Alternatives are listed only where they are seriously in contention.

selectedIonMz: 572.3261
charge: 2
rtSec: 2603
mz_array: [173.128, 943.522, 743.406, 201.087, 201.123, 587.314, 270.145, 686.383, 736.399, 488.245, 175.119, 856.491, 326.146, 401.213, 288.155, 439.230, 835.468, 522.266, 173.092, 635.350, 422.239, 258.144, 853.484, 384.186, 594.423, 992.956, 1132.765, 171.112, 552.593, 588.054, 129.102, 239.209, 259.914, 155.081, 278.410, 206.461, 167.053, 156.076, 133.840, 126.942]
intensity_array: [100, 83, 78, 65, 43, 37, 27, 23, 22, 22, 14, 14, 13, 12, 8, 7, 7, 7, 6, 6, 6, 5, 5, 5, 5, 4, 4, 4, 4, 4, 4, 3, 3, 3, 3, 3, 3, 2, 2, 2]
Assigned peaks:
  175.119 y1
  401.213 y3
  488.245 y4
  587.314 y5
  686.383 y6
  743.406 y7
  856.491 y8
  943.522 y9
  201.123 b2
  288.155 b3
  384.186 y3-17
  270.145 b3-18
  173.128 a2
  171.112 IG internal
  258.144 SIG internal
Putative peptide: TVSIGVVSPER
Assignment confidence: 0.90
Alternative assignments: nothing close
Chemical formula: C49H86N14O17 | Precursor error: +7.1 ppm | Bond coverage: 8 of 10 | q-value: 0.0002 | Protein match: NADH-quinone oxidoreductase subunit D (nuoD, A0A2K8UE51) | Position in protein: 226-236 | Taxon: Candidatus Thiodictyon | Residues the ladder does not order: T1-V2, P9-E10

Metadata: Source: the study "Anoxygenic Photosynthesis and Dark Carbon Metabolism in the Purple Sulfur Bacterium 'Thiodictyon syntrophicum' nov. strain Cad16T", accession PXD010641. The sample was taken from Candidatus Thiodictyon syntrophicum str. Cad16. The sample: strain: Cad16T; genome: GCA_002813775.1; material: cells from in situ dialysis bag culture; medium: autotrophic Pfennig's medium II; setting: Lake Cadagno chemocline, in situ. The protein sample was treated with trypsin for digestion. Instrument = Q Exactive; fragmentation = HCD.